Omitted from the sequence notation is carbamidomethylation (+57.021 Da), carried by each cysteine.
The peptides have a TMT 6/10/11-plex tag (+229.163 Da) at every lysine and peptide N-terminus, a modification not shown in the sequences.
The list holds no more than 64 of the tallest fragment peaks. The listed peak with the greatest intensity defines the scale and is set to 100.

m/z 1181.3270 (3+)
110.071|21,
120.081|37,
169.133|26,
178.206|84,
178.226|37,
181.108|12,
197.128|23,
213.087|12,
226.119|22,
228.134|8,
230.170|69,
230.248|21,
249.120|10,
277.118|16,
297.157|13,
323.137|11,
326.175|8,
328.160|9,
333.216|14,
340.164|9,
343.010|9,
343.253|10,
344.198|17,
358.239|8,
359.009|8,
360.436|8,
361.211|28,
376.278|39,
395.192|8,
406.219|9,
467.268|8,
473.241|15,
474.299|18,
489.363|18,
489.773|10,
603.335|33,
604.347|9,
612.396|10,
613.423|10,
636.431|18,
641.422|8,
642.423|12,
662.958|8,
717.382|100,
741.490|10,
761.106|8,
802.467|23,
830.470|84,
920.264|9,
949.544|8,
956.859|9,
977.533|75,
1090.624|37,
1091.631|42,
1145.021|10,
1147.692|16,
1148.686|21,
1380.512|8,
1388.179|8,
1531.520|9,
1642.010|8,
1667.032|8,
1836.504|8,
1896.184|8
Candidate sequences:
#1 MLENIFLPVFEATINPQAHPDLSVFLK 0.90
Calculated mass: 3540.9460 Da
Error: +3.7 ppm
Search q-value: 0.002
Protein: AMP deaminase 1 (Ampd1, Q3V1D3)
Protein's organism: Mus musculus
Identified fragments: 717.382 is b(4), 830.470 is b(5), 977.533 is b(6), 230.170 is tag ion, 1091.631 is b(7) isotope, 376.278 is y(1), 1090.624 is b(7), 120.081 is immonium F, 603.335 is b(3), 361.211 is b(1), 169.133 is internal-PV-CO, 197.128 is internal-PV, 802.467 is a(5), 226.119 is internal-PQ, 110.071 is immonium H, 1148.686 is y(8) isotope, 474.299 is b(2), 489.363 is y(2), 636.431 is y(3), 344.198 is internal-PVF, 277.118 is internal-FE, 1147.692 is y(8), 473.241 is internal-PVFE, 333.216 is a(1), 297.157 is internal-PQA, 213.087 is internal-PD, 340.164 is internal-NPQ, 228.134 is internal-NI, 949.544 is a(6), 326.175 is internal-PDL

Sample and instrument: This one is from Mus musculus. Sample conditions: run type: fraction series; material: soleus muscle. Digested with trypsin. Measured on LTQ Orbitrap Elite (HCD).